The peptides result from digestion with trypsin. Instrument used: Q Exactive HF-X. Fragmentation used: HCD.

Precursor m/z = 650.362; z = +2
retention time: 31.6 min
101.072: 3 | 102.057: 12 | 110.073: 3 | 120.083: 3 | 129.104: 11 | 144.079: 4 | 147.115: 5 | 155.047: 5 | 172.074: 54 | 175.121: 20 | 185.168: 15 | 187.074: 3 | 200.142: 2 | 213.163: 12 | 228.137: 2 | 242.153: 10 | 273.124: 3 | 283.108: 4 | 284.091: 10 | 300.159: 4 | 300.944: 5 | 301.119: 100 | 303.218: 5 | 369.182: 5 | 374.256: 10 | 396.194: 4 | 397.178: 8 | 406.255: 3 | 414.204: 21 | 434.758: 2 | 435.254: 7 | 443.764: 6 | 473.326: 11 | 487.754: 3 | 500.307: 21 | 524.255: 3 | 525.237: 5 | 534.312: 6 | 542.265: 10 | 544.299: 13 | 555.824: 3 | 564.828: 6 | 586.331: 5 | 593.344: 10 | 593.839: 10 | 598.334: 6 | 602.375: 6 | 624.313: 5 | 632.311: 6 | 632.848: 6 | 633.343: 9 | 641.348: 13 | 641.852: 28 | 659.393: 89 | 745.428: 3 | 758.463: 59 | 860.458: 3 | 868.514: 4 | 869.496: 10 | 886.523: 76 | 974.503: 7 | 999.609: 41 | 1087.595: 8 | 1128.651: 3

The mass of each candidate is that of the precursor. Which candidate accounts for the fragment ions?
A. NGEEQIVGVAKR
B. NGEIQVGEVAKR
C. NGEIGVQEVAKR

B fits best.

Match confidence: 0.99
What each peak is:
- Imm-Q, 101.072
- Imm-E, 102.057
- a(2), 144.079
- b(2)-NH3, 155.047
- b(2), 172.074
- y(1), 175.121
- int. GE, 187.074
- int. AK, 200.142
- int. QV, 228.137
- int. IQ, 242.153
- a(3), 273.124
- b(3)-H2O, 283.108
- b(3)-NH3, 284.091
- int. GEI, 300.159
- b(3), 301.119
- y(2), 303.218
- y(3), 374.256
- b(4)-H2O, 396.194
- b(4)-NH3, 397.178
- b(4), 414.204
- y(8)-H2O^2+, 434.758
- y(8)-NH3^2+, 435.254
- y(8)^2+, 443.764
- y(4), 473.326
- y(9)^2+, 500.307
- b(5)-H2O, 524.255
- b(5)-NH3, 525.237
- b(5), 542.265
- y(10)-H2O^2+, 555.824
- y(10)^2+, 564.828
- y(11)^2+, 593.344
- y(5), 602.375
- b(6)-NH3, 624.313
- precursor-NH3^2+, 641.852
- y(6), 659.393
- y(7), 758.463
- y(8)-H2O, 868.514
- y(8)-NH3, 869.496
- y(8), 886.523
- y(9), 999.609
- y(10), 1128.651
Another precursor seems to contribute: IVINDKDQNLK, 2+, precursor 650.38. Ions: y(1) 147.115, b(2) 213.163, y(6) 745.428, y(7) 860.458, y(8) 974.503, y(9) 1087.595